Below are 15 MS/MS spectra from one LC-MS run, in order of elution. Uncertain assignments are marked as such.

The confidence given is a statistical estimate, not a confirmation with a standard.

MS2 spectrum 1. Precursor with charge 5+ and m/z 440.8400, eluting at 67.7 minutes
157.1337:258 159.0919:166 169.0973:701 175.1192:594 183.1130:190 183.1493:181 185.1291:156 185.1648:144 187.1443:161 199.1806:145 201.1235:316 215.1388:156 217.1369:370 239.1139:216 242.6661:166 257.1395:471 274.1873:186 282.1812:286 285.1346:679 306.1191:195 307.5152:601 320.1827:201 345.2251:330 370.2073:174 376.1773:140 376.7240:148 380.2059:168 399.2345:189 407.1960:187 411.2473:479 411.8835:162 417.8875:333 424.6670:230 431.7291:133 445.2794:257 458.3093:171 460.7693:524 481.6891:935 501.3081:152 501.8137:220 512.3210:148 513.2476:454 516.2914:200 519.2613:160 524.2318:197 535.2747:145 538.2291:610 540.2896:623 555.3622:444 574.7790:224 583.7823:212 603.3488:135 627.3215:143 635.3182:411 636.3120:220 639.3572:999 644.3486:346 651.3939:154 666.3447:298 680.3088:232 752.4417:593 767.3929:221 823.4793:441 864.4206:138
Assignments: y(5) 639.3572 | internal PA 169.0973 | b(2) 285.1346 | y(4) 540.2896 | y(8)+++ 307.5152 | y(1) 175.1192 | y(6) 752.4417 | y(8)++ 460.7693 | y(3) 411.2473 | a(2) 257.1395 | b(4) 513.2476 | y(7) 823.4793 | internal IPA 282.1812 | internal AI-CO 157.1337 | b(10)-H2O++ 574.7790 | internal TH 239.1139 | b(10)++ 583.7823 | y(5)++ 320.1827 | y(2) 274.1873 | b(3)-H2O 380.2059 | b(9)++ 519.2613 | internal AI 185.1291 | y(6)++ 376.7240 | b(6)++ 376.1773
Suggested sequence: HFLDTHTGKEIPAIVEHVR at M+1 (0.99)
Chemical formula: C99H155N29O28 | Explained intensity: 50% | Protein: Staphylococcal nuclease domain-containing protein 1 (NEMVEDRAFT_v1g183195, A7RXU0) | Location: 175-193

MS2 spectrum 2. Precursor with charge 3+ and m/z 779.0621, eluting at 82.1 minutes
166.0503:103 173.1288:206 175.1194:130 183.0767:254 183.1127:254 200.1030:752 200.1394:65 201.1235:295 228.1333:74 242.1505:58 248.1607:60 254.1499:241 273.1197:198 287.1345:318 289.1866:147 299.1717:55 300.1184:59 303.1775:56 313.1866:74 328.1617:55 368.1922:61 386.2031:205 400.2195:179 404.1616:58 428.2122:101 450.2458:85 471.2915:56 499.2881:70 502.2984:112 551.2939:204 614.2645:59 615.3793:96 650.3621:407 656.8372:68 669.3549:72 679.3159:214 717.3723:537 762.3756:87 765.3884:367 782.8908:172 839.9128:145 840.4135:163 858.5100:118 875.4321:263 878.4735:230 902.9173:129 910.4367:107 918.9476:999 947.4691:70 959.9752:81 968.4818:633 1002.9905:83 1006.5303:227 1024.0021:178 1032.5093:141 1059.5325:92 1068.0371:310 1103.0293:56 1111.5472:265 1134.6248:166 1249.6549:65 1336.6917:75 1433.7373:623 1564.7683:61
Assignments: b(2) 200.1030 | y(19)++ 1068.0371 | b(2)-NH3 183.0767 | b(12)-H2O++ 679.3159 | y(8) 858.5100 | y(4) 502.2984 | y(5) 615.3793 | y(19)-NH3++ 1059.5325 | y(18)-NH3++ 1002.9905 | b(3) 313.1866 | y(17)++ 947.4691
Suggested sequence: AQLQDFEKEN[Deamidated]GNTGSVINQLK at M+1 (0.65); or AQLQDFEKENGN[Deamidated]TGSVINQLK at M+1 (0.15); or another sequence or form (0.20)

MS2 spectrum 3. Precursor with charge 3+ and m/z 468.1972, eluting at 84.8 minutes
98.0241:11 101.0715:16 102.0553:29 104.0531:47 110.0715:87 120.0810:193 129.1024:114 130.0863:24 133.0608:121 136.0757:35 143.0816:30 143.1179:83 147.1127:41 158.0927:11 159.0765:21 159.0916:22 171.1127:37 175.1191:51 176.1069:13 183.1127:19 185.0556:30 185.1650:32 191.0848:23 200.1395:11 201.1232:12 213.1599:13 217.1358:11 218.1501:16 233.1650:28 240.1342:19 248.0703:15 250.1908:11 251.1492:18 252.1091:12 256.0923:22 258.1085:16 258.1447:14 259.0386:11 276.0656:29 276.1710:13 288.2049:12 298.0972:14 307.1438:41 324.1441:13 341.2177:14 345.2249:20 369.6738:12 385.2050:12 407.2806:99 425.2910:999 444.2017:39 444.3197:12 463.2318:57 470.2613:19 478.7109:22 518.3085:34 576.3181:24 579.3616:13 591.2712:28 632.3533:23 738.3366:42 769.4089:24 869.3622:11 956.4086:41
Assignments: Imm-F 120.0810 | y(1)-H2O 129.1024 | Imm-H 110.0715 | Imm-M 104.0531 | y(5) 738.3366 | y(7) 956.4086 | y(2) 307.1438 | y(1) 147.1127 | y(3) 444.2017 | b(2) 276.0656 | y(4) 591.2712 | y(1)-NH3 130.0863 | y(7)++ 478.7109 | internal AVS-H2O 240.1342 | a(2) 248.0703 | internal AVS 258.1447 | y(5)++ 369.6738
Suggested sequence: DC[Carbamidomethyl]AVSMFFHC[Carbamidomethyl]K at M+1 (0.98)
Chemical formula: C60H88N16O17S3 | Explained intensity: 27% | Protein: Sulfotransferase domain-containing protein (NEMVEDRAFT_v1g106239, A7S681) | Location: 119-129

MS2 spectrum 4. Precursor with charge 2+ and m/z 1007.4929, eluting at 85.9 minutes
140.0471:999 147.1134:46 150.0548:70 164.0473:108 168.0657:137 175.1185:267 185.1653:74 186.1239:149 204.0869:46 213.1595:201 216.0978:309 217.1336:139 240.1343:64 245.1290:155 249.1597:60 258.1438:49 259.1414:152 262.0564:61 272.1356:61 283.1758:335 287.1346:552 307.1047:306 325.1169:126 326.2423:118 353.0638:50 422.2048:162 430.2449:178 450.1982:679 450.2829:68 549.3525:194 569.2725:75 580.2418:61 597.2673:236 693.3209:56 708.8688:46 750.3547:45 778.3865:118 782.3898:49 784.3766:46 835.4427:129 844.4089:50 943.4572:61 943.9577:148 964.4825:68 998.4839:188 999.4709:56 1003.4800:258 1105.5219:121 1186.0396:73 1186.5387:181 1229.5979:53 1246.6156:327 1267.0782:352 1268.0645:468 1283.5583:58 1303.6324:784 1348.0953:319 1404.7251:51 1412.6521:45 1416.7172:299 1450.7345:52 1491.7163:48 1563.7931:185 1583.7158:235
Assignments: y(13) 1583.7158 | precursor-NH3++ 998.4839 | b(4) 430.2449 | b(2) 245.1290 | a(2) 217.1336 | y(6) 778.3865 | y(1) 147.1134
Suggested sequence: FPGKPLAYNC[Carbamidomethyl]SPSFNWK at M+1 (0.35); or another sequence or form (0.65)

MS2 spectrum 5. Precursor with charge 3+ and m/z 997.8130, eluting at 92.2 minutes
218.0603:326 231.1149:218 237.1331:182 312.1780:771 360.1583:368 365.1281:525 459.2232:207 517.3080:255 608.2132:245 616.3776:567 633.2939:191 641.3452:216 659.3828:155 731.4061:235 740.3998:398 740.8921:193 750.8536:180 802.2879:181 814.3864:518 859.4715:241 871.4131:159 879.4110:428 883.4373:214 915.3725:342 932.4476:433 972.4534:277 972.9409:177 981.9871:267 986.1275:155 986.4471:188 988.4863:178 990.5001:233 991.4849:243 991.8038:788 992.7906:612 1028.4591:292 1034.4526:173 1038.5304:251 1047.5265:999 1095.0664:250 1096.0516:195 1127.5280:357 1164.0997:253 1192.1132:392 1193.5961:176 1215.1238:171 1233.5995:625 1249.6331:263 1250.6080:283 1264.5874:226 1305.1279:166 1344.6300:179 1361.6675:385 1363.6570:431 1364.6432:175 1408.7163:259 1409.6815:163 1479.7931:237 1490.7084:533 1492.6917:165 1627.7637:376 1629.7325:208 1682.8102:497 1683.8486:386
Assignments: y(9) 1047.5265 | precursor-NH3+++ 991.8038 | y(10) 1233.5995 | y(5) 616.3776 | y(12) 1490.7084 | b(3) 365.1281 | y(13)++ 814.3864 | y(15)++ 932.4476 | b(12) 1363.6570 | b(15)++ 879.4110 | y(20)++ 1192.1132 | y(11) 1361.6675 | y(13) 1627.7637 | b(10) 1127.5280 | b(8) 915.3725 | b(2) 218.0603 | b(9) 1028.4591 | b(16)++ 972.4534 | y(16)++ 981.9871 | y(21)++ 1249.6331 | y(4) 517.3080 | y(17)++ 1038.5304 | y(18)++ 1095.0664 | b(5) 608.2132 | precursor-H2O+++ 991.4849 | y(7) 859.4715 | y(6) 731.4061 | y(8) 990.5001 | b(11) 1264.5874 | internal VH 237.1331 | b(7) 802.2879 | b(13)++ 750.8536 | y(11)-NH3 1344.6300 | y(22)-NH3++ 1305.1279
Suggested sequence: C[Carbamidomethyl]GFQDGHLLVHVHEQWGMQDVTQLR at M+1 (0.99)
Chemical formula: C130H196N40O38S2 | Explained intensity: 61% | Protein: Uncharacterized protein (NEMVEDRAFT_v1g246312, A7SN52) | Location: 241-265

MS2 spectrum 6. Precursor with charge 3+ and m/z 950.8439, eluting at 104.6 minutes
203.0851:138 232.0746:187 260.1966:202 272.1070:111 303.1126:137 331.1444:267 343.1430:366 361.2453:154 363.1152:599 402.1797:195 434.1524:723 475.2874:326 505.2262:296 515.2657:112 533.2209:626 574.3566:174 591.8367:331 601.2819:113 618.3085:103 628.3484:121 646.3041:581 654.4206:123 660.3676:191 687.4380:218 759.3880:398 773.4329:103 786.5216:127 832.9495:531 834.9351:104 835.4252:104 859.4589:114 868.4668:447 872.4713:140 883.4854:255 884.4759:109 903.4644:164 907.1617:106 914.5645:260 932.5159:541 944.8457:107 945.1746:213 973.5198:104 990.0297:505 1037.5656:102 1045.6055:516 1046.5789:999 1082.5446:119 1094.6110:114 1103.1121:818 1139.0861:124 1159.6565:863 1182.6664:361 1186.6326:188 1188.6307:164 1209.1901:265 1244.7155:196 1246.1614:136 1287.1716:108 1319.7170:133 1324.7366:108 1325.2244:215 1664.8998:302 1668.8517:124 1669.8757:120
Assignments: no ion series assigned
Suggested sequence: not identified

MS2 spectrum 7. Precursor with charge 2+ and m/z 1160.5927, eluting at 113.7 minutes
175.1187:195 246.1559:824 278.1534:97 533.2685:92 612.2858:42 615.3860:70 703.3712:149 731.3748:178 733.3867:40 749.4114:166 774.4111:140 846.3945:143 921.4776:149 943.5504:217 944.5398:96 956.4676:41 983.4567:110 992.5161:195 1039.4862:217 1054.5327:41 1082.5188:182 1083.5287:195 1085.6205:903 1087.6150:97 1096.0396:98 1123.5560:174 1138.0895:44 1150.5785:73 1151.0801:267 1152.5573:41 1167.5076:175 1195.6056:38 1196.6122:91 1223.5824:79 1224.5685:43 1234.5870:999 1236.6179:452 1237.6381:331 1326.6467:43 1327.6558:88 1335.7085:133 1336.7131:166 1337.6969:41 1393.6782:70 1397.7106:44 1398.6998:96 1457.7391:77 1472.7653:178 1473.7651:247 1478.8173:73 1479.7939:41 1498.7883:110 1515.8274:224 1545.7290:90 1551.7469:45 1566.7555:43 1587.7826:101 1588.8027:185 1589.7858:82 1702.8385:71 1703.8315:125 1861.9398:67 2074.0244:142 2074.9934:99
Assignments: y(2) 246.1559 | y(12) 1236.6179 | precursor-NH3++ 1151.0801 | y(14) isotope 1473.7651 | y(1) 175.1187 | y(10) 992.5161 | b(9) isotope 1083.5287 | b(9) 1082.5188 | b(6) 731.3748 | y(14) 1472.7653 | y(11) 1123.5560 | y(13) isotope 1336.7131 | y(7) 703.3712 | y(9) 921.4776 | b(7) 846.3945 | y(8) 774.4111 | y(13) 1335.7085 | y(16) isotope 1703.8315 | b(8) 983.4567 | y(15) 1587.7826 | y(5) 533.2685 | b(10) isotope 1196.6122 | b(11) isotope 1327.6558 | precursor-H2O++ 1150.5785 | y(16) 1702.8385 | b(12) 1397.7106 | b(11) 1326.6467 | a(9) 1054.5327 | b(10) 1195.6056
Suggested sequence: KIC[Carbamidomethyl]TLDDHVLMAFAGLTADAR at M+2 (0.99)
Chemical formula: C100H164N28O31S2 | Explained intensity: 48% | Protein: Proteasome subunit alpha type (NEMVEDRAFT_v1g179894, A7RMQ8) | Location: 63-83

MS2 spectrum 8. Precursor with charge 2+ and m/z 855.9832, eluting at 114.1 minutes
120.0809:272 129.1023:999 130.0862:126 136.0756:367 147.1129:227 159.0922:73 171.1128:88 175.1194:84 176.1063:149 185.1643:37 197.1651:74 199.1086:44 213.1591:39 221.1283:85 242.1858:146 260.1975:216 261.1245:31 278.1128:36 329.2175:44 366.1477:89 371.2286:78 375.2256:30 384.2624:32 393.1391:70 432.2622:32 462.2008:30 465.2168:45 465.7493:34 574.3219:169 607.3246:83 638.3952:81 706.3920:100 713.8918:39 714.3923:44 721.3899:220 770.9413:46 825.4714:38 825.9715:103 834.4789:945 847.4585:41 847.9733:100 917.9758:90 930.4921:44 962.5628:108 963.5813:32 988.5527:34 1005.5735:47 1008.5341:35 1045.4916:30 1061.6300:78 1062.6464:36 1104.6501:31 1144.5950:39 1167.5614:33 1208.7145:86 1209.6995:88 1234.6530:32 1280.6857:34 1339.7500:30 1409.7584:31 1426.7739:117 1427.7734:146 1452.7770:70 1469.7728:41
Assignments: y(1)-H2O 129.1023 | y(7) 834.4789 | Imm-F 120.0809 | y(1) 147.1129 | y(6) 721.3899 | y(2) 260.1975 | y(5) 574.3219 | b(2) 242.1858 | y(1)-NH3 130.0862 | b(6) 706.3920 | internal SMF 366.1477 | b(5) 607.3246 | y(3)-H2O 371.2286 | y(12)-NH3 1452.7770 | y(8) 1005.5735 | internal SMFV 465.2168 | b(3) 329.2175 | precursor-NH3++ 847.4585 | y(12) 1469.7728 | y(8)-NH3 988.5527 | internal VK[Carbamyl]L 384.2624 | internal K[Carbamyl]LF 432.2622 | y(9) 1104.6501 | internal FGQE 462.2008
Suggested sequence: KISMFVK[Carbamyl]LFGQELK (0.90)
Chemical formula: C80H131N19O20S | Explained intensity: 60% | Protein: Vitellogenin (NEMVEDRAFT_v1g205229, A7S177) | Location: 838-851

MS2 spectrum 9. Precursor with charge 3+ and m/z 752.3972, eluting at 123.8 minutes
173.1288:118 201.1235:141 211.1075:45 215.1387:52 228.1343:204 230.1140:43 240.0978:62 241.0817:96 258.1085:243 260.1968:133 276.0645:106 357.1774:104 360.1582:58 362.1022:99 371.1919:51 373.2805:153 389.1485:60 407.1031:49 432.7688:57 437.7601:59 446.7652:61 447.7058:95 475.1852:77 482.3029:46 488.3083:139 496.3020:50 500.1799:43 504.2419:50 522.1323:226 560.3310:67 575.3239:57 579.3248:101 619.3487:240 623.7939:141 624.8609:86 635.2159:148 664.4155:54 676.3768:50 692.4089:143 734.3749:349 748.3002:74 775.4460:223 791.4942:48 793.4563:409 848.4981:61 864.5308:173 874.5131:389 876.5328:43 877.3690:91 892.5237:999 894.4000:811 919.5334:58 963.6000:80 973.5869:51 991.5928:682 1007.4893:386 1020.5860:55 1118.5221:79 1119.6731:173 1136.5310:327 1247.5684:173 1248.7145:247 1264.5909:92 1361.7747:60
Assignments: b(8) 892.5237 | y(7) 894.4000 | b(9) 991.5928 | b(7) 793.4563 | b(8)-H2O 874.5131 | y(8) 1007.4893 | y(6) 734.3749 | y(9) 1136.5310 | internal QE 258.1085 | y(5) 619.3487 | internal C[Carbamidomethyl]DMD 522.1323 | b(7)-H2O 775.4460 | internal VQ 228.1343 | a(8) 864.5308 | y(10)-NH3 1247.5684 | y(3) 373.2805 | b(6) 692.4089 | b(2) 201.1235 | y(10)-H2O++ 623.7939 | y(4) 488.3083 | y(2) 260.1968 | a(2) 173.1288 | internal C[Carbamidomethyl]D 276.0645 | internal VQE 357.1774 | b(5) 579.3248 | internal DMD 362.1022 | y(7)++ 447.7058 | y(10) 1264.5909 | a(9) 963.6000 | y(9)-H2O 1118.5221 | internal DMDL 475.1852 | b(10)++ 560.3310 | internal QE-H2O 240.0978 | b(8)++ 446.7652 | internal LC[Carbamidomethyl]D 389.1485 | b(12) 1361.7747 | b(8)-H2O++ 437.7601 | internal MDL 360.1582 | a(6) 664.4155 | internal TL 215.1387 | b(9)-H2O 973.5869 | internal QEL 371.1919 | b(9)++ 496.3020 | internal C[Carbamidomethyl]DM 407.1031 | internal QE-CO 230.1140
Suggested sequence: VTLAH[Carbamidomethyl]LTVVQELC[Carbamidomethyl]DMDLLK (0.70); or another sequence or form (0.30)

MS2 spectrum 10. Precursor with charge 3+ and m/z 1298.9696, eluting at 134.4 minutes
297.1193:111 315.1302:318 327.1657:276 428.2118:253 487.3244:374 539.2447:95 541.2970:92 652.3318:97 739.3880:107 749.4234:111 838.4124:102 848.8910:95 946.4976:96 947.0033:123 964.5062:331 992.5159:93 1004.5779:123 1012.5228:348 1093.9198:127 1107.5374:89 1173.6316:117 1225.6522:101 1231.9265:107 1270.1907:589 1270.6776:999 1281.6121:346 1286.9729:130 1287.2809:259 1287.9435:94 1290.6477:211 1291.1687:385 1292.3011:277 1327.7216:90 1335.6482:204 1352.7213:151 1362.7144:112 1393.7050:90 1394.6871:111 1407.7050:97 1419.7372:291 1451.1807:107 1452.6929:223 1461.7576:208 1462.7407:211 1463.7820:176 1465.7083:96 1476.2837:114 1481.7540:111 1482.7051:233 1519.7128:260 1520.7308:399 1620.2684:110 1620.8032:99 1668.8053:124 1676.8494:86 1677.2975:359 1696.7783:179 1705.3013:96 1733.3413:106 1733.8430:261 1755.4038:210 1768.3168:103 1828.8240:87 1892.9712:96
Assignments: y(4) 487.3244 | y(8) 964.5062 | b(3) 315.1302 | precursor-H2O+++ 1292.3011 | y(30)++ isotope 1733.8430 | y(26)++ 1519.7128 | b(4) 428.2118 | b(15) 1696.7783 | y(11) 1352.7213 | y(16)++ isotope 947.0033 | y(6) 749.4234 | b(3)-H2O 297.1193 | y(12) 1481.7540 | y(25)++ 1451.1807 | y(30)++ 1733.3413 | y(16)++ 946.4976 | b(15)++ 848.8910 | b(9) 992.5159 | b(5) 541.2970 | b(10) 1107.5374
Suggested sequence: EANLLNSIHDNFEQAMSSPANKEQFLSQFDQIVK at M+2 (0.45); or EANLLNSIHDNFEQAMSSPAN[Deamidated]KEQFLSQFDQIVK at M+1 (0.40)
A deamidated peptide is hard to tell from a heavier isotope of the unmodified one.
Protein: Coiled-coil domain-containing protein 93 (NEMVEDRAFT_v1g90329, A7RQW5) | Location: 506-539

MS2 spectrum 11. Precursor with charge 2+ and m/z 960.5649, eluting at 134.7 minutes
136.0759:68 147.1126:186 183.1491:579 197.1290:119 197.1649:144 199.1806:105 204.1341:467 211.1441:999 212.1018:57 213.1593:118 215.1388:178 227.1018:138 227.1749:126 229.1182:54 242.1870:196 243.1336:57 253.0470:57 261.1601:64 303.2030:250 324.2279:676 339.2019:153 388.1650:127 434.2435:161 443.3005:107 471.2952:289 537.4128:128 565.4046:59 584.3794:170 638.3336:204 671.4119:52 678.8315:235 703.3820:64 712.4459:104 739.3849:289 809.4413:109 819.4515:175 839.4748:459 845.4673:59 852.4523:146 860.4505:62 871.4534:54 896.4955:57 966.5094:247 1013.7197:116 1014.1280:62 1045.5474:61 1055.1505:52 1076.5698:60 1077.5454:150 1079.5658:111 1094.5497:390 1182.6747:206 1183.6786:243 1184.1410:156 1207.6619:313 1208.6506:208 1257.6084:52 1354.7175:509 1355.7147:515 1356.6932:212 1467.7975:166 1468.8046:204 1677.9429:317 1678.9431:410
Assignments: internal IPL 324.2279 | y(12) isotope 1355.7147 | y(12) 1354.7175 | y(2) 204.1341 | y(15)++ 839.4748 | y(15) isotope 1678.9431 | y(15) 1677.9429 | y(11) 1207.6619 | y(7) 739.3849 | internal PLIF 471.2952 | y(3) 303.2030 | y(9) 966.5094 | y(6) 638.3336 | y(13) isotope 1468.8046 | b(2) 242.1870 | y(1) 147.1126 | internal PLIFL 584.3794 | y(13) 1467.7975 | y(4) 434.2435 | y(10)-NH3 1077.5454 | a(5) 537.4128 | y(10)-H2O 1076.5698 | b(5) 565.4046
Suggested sequence: KIPLIFLQNITGFMVGK at M+1 (0.99)
Chemical formula: C92H151N21O21S | Explained intensity: 51% | Protein: methylcrotonoyl-CoA carboxylase (NEMVEDRAFT_v1g204823, A7S0B5) | Location: 347-363

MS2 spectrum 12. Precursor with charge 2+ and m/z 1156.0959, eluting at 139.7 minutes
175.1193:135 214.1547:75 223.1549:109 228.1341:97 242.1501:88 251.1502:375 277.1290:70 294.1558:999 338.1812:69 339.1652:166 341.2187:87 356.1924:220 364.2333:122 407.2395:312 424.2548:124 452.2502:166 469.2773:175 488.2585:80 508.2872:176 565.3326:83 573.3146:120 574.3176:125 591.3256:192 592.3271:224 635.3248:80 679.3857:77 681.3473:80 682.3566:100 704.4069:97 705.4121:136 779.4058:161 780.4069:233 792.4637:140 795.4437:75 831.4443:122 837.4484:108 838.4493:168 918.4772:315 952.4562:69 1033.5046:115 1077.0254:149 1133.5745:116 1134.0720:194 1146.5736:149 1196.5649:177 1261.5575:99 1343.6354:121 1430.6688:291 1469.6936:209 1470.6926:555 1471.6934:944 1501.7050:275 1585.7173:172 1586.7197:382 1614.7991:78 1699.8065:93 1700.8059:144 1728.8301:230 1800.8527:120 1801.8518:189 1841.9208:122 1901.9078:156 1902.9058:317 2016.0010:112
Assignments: y(8) 918.4772 | y(12) 1430.6688 | y(13) 1501.7050 | y(15) 1728.8301 | b(3) 356.1924 | y(10) 1196.5649 | b(4) 469.2773 | b(4)-NH3 452.2502 | b(3)-NH3 339.1652 | b(7)-NH3 792.4637 | y(1) 175.1193 | y(16) 1841.9208 | y(7) 831.4443 | y(11) 1343.6354 | y(9) 1033.5046 | b(2) 242.1501 | internal INI 341.2187 | b(5)-NH3 565.3326 | y(5) 635.3248 | y(4) 488.2585 | y(14) 1614.7991 | a(2) 214.1547 | b(3)-H2O 338.1812
Suggested sequence: QINIINLASFYDSPVFQANR at M+1 (0.99)
Chemical formula: C105H160N28O31 | Explained intensity: 29% | Protein: DNA replication licensing factor MCM2 (NEMVEDRAFT_v1g191344, A7SMI2) | Location: 790-809

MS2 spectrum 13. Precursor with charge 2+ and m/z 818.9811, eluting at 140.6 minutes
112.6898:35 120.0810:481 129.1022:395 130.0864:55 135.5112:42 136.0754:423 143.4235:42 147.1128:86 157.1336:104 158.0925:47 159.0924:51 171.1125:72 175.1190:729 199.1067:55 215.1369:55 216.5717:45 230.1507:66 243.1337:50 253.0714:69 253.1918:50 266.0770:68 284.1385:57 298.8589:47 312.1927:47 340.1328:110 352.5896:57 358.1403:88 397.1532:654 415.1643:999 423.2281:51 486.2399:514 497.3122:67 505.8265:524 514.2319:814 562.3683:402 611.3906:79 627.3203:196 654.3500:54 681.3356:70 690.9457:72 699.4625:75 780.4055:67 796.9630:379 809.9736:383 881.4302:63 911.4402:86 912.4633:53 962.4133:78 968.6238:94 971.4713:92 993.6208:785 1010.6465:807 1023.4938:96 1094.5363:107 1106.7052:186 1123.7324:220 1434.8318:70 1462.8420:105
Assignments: b(4) 415.1643 | b(5) 514.2319 | y(9) 1010.6465 | y(9)-NH3 993.6208 | y(1) 175.1190 | b(4)-H2O 397.1532 | y(9)++ 505.8265 | a(5) 486.2399 | y(10)++ 562.3683 | precursor-H2O++ 809.9736 | y(10) 1123.7324 | b(6) 627.3203 | y(10)-NH3 1106.7052 | b(3)-H2O 340.1328 | b(14) 1462.8420 | b(3) 358.1403 | y(6) 699.4625 | internal PT-CO 171.1125 | y(9)-NH3++ 497.3122 | internal PT 199.1067 | internal IT 215.1369 | internal LPT 312.1927 | y(1)-NH3 158.0925
Suggested sequence: C[Pyro-carbamidomethyl]ITGVLPTLAALRLR (0.70); or another sequence or form (0.30)

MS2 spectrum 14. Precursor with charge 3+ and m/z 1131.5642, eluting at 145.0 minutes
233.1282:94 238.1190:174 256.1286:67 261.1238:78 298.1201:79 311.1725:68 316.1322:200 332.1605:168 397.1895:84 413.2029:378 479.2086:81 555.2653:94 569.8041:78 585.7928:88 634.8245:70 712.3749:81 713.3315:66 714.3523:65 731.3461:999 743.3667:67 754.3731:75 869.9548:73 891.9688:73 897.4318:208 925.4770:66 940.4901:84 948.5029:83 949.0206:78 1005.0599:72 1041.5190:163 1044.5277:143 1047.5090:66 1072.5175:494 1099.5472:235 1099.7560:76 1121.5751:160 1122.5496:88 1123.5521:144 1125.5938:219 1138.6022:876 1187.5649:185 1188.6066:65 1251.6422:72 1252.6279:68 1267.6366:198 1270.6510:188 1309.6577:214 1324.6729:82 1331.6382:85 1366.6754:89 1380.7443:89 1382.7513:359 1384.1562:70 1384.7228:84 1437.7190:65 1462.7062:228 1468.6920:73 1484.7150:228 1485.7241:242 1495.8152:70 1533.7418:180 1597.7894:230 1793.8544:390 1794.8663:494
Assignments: b(7) 731.3461 | b(10) 1072.5175 | y(15) isotope 1794.8663 | y(15) 1793.8544 | internal PVTD 413.2029 | b(14) isotope 1485.7241 | b(15) 1597.7894 | y(12) 1462.7062 | b(14) 1484.7150 | y(15)++ 897.4318 | y(10) 1187.5649 | y(13) 1533.7418 | internal PYA 332.1605 | a(10) 1044.5277 | b(24)-NH3++ 1331.6382 | y(6) 712.3749 | b(12)++ 634.8245 | y(8) 925.4770 | b(7)-H2O 713.3315
Suggested sequence: RPGSFADPPFPVTDIPYAFQFDNVSTMFVK at M+2 (0.90)
Chemical formula: C160H228N36O44S | Explained intensity: 47% | Protein: Peptidase M16 C-terminal domain-containing protein (NEMVEDRAFT_v1g246739, A7SQB7) | Location: 565-594

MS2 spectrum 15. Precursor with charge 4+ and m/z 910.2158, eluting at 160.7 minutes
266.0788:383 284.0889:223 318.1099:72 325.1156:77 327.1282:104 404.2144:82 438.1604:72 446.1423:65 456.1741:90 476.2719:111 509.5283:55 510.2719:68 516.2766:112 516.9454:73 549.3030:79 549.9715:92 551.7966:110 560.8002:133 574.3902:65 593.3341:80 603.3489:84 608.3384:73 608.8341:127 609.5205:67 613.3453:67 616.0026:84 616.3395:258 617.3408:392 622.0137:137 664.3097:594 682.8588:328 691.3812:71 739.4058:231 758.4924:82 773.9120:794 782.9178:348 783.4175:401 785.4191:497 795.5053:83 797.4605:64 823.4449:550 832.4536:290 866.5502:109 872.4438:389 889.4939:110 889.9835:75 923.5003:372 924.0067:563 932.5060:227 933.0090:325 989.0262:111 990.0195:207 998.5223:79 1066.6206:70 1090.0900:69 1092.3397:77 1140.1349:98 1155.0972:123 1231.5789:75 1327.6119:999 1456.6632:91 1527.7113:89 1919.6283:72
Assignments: y(13) 1327.6119 | b(13)-H2O++ 773.9120 | y(13)++ 664.3097 | b(16)-NH3++ 924.0067 | b(14)-H2O++ 823.4449 | y(8) 785.4191 | b(13)++ isotope 783.4175 | b(10)++ 617.3408 | y(9) 872.4438 | b(16)-H2O++ 923.5003 | b(13)++ 782.9178 | b(11)++ 682.8588 | b(16)++ isotope 933.0090 | b(14)++ 832.4536 | b(12)++ 739.4058 | b(16)++ 932.5060 | b(16)+++ 622.0137 | b(9)++ 560.8002 | b(10)-NH3++ 608.8341 | b(17)-H2O++ 989.0262 | b(9)-H2O++ 551.7966 | internal PND 327.1282 | y(14) 1456.6632 | internal EPND 456.1741 | y(15) 1527.7113 | y(4) 404.2144 | b(10)-H2O++ 608.3384 | b(19)++ 1090.0900 | b(8)++ 510.2719
Suggested sequence: WRPIHTVETIMLSVISMLAEPNDESPANVDAAK at M+3 (0.90)
Chemical formula: C159H256N42O51S2 | Explained intensity: 71% | Protein: E2 ubiquitin-conjugating enzyme (NEMVEDRAFT_v1g167818, A7S8Q9) | Location: 112-144

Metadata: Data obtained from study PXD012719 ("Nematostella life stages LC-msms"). Species of origin: Nematostella vectensis. The protease used was trypsin. Instrument: Q Exactive, HCD.